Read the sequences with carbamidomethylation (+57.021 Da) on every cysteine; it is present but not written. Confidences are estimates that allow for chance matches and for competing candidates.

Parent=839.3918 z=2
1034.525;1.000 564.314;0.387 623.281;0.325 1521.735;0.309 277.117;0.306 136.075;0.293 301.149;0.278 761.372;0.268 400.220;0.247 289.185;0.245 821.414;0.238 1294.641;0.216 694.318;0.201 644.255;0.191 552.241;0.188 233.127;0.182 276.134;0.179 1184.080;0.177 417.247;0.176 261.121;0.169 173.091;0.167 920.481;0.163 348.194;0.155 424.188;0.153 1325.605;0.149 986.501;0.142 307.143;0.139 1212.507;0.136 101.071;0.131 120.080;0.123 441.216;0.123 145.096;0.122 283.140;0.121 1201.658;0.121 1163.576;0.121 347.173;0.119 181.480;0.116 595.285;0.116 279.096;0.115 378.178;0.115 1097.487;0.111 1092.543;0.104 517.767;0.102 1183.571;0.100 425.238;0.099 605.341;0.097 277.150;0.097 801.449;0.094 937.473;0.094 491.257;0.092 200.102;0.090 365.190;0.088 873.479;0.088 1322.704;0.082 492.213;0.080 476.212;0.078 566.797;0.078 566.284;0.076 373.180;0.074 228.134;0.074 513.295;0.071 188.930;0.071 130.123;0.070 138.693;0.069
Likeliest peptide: RSFITTDVNPYYDS [0.90]
Chemical formula: C75H108N18O26 | Monoisotopic mass: 1676.7682 Da | Precursor error: +0.5 ppm | Intensity explained: 27% | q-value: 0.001 | Source protein: Leucine--tRNA ligase, cytoplasmic (LARS1, Q9P2J5) | Residues: 203-216 | Organism: Homo sapiens | Neutral mass: 1676.769 Da | Order taken from the database: R1-T5, T6-D7, P10-Y11, Y12-S14
Annotated peaks:
- 120.080: imm. F
- 136.075: imm. Y
- 348.194: internal-SFI
- 424.188: internal-PYY
- 517.767: b9²⁺
- 605.341: b5
- 644.255: y5
- 821.414: b7
- 920.481: b8
- 1034.525: b9
- 1294.641: b11

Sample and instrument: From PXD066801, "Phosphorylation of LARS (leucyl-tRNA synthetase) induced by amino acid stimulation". The origin of the sample is Homo sapiens. Conditions of this sample: strain: HEK293T; material: cells; genotype: overexpression of FLAG-tagged LARS; extract: anti-FLAG affinity purification, in-gel digest of LARS band. The protease used was trypsin. The data come from Orbitrap Eclipse.